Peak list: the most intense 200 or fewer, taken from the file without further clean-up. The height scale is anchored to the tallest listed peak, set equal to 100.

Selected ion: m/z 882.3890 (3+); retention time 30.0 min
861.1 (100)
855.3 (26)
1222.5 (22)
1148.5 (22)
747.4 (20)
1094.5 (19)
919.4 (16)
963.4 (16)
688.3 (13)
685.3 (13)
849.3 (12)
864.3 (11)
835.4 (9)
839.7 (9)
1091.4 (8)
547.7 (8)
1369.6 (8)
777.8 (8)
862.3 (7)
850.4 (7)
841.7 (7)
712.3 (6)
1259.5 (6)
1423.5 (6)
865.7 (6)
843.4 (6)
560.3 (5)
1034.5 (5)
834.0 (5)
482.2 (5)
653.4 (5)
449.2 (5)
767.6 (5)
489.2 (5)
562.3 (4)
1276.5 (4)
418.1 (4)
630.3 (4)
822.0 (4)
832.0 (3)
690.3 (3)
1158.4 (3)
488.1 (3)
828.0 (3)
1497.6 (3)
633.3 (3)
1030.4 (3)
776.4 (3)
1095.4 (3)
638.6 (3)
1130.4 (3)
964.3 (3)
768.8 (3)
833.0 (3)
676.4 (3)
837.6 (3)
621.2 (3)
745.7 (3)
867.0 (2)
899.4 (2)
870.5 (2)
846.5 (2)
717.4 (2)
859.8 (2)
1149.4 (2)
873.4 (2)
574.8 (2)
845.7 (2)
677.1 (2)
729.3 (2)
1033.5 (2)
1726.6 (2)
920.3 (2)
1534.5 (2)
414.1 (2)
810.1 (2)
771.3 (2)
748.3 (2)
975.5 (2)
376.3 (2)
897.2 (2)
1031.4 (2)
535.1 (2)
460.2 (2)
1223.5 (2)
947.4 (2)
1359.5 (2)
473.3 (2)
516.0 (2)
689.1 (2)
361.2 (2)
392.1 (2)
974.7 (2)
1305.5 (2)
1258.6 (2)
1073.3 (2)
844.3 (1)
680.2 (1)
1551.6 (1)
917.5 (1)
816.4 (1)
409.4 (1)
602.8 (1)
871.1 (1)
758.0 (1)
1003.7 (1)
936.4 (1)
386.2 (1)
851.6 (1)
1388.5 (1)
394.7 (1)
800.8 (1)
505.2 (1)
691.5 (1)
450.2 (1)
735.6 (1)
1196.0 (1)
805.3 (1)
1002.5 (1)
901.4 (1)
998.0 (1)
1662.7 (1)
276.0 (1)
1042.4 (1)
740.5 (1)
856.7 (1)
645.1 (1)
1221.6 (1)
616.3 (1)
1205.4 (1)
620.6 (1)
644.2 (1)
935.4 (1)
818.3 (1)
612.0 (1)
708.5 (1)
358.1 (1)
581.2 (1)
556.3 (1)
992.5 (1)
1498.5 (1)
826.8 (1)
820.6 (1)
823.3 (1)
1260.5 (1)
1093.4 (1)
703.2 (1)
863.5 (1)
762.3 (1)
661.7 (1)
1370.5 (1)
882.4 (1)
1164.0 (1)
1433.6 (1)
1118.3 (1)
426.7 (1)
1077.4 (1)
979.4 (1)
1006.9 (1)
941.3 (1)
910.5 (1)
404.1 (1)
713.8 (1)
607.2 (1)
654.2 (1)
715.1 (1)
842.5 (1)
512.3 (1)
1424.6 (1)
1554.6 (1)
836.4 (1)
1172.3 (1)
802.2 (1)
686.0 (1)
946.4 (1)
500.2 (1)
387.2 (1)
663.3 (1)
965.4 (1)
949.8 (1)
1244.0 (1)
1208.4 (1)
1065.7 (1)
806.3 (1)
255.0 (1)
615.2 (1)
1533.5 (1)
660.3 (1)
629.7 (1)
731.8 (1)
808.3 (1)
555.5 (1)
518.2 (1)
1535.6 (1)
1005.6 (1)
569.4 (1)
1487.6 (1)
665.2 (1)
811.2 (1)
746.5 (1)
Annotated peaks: y4 (449.2), y4 isotope (450.2), b2 (489.2), b3 (560.3), y5 (562.3), y13(2+) (574.8), y6 (633.3), b9(2+) (685.3), b4 (688.3), y7 (690.3), y15(2+) (712.3), y8-18 (729.3), y8 (747.4), y8 isotope (748.3), y16(2+) (776.4), b11(2+) (777.8), b5 (835.4), b5 isotope (836.4), y17(2+) (841.7), b13-18(2+) or b13-17(2+) (855.3), b13(2+) (864.3), y10 (919.4), y10 isotope (920.3), b6 (963.4), b6 isotope (964.3), y11 (1034.5), y12 (1091.4), b7 (1094.5), b7 isotope (1095.4), y13 (1148.5), y13 isotope (1149.4), b8 (1222.5), b8 isotope (1223.5), y14-17 (1259.5), y14-17 isotope (1260.5), y14 (1276.5), b9 (1369.6), b9 isotope (1370.5), y15 (1423.5), y15 isotope (1424.6), b10 (1497.6), b10 isotope (1498.5)
Candidate: [+229.1629]-MQAQM[+15.9949]QMQM[+15.9949]QGGDGDGGALGHHV (almost certain, 99%)
Modifications: a TMT 6/10/11-plex tag on the N-terminus, oxidation on M5 and oxidation on M9 | Chemical formula: C102[13C]4H170N33[15N]O37S4 | Mass error: -0.1 ppm | Share of listed intensity explained: 44% | Bonds covered: 17 of 22 | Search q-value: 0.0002 | Protein: Septin-2 (SEPTIN2, Q15019) | Protein positions: 339-361 | Residues the ladder does not order: M1-Q2, G14-D15, G20-V23

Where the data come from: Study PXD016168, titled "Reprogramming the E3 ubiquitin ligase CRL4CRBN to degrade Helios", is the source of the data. The sample is from Homo sapiens. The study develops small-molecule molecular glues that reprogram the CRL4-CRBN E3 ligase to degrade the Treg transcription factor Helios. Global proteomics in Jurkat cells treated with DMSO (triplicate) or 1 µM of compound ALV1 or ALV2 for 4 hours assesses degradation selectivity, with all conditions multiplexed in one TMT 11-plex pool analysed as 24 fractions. The sample: run type: fraction series; strain: Jurkat; material: cells; health: T-cell acute lymphoblastic leukemia cell line; time: 4 hours; tmt channels: vehicle (DMSO) x3, ALV1 1 µM, ALV2 1 µM; fraction: 5. Digest: trypsin. The fragmentation method was CID, and the measurements were made on Orbitrap Fusion Lumos. Fragment tolerance: 0.5 m/z.